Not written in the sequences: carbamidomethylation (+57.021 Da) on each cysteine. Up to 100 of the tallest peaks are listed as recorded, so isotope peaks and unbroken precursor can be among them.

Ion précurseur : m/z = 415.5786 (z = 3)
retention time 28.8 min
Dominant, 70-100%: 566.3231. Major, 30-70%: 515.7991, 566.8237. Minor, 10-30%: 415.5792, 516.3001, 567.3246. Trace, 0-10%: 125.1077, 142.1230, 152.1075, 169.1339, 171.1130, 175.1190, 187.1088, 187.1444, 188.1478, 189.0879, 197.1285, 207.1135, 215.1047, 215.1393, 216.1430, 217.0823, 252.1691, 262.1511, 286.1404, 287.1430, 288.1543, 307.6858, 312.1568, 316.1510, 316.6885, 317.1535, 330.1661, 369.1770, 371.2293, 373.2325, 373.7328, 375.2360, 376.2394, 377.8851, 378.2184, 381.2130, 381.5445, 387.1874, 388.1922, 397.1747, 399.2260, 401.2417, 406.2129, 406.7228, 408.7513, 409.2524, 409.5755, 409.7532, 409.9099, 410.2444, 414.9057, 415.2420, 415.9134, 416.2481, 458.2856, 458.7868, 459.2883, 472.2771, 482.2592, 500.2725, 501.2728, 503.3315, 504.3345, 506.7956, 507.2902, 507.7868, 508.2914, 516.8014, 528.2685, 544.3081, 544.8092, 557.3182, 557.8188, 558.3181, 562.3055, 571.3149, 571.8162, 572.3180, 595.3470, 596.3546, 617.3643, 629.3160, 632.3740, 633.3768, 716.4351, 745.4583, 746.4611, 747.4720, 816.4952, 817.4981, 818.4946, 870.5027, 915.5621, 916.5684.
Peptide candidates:
  ITDVALEKISR - 0.99
Modifications: none | Theoretical neutral mass: 1243.7136 Da | Mass error: +0.3 ppm
Interpreted peaks: int VA (171.11), y1 (175.12), int DV-CO (187.11), a2 (187.14), a2 iso1 (188.15), int TD-CO (189.09), b2-H2O (197.13), int DV (215.10), b2 (215.14), b2 iso1 (216.14), int TD (217.08), y4^2 (252.17), y2 (262.15), int DVA (286.14), int DVA iso1 (287.14), y5-H2O^2 (307.69), b3-H2O (312.16), int TDV (316.15), y5^2 (316.69), int TDV iso1 (317.15), b3 (330.17), int LEK (371.23), y6^2 (373.23), y6^2 iso1 (373.73), y3 (375.24), y3 iso1 (376.24), y10^3 (377.89), y10^3 iso1 (378.22), int TDVA (387.19), int TDVA iso1 (388.19), int DVAL (399.23), y7^2 (408.75), y7^2 iso1 (409.25), prec-H2O^3 (409.58), y7^2 iso2 (409.75), prec-H2O^3 iso1 (409.91), prec-H2O^3 iso2 (410.24), prec^3 (415.58), prec^3 iso1 (415.91), prec^3 iso2 (416.25), y8^2 (458.29), y8^2 iso1 (458.79), y8^2 iso2 (459.29), a5 (472.28), b5-H2O (482.26), b5 (500.27), b5 iso1 (501.27), y4 (503.33), y4 iso1 (504.33), y9-H2O^2 (506.80), y9-NH3^2 (507.29), y9^2 (515.80), y9^2 iso1 (516.30), y9^2 iso2 (516.80), y10-H2O^2 (557.32), y10-H2O^2 iso1 (557.82), y10-H2O^2 iso2 (558.32), y10^2 (566.32), y10^2 iso1 (566.82), y10^2 iso2 (567.32), b6-H2O (595.35), b6-H2O iso1 (596.35), y5 (632.37), y5 iso1 (633.38), y6 (745.46), y6 iso1 (746.46), y7 (816.50), y7 iso1 (817.50), y7 iso2 (818.49), b8 (870.50), y8 (915.56), y8 iso1 (916.57)

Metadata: Sample details: run type: standard. Tandem mass spectra were obtained by HCD. These are synthetic peptides, not a digest.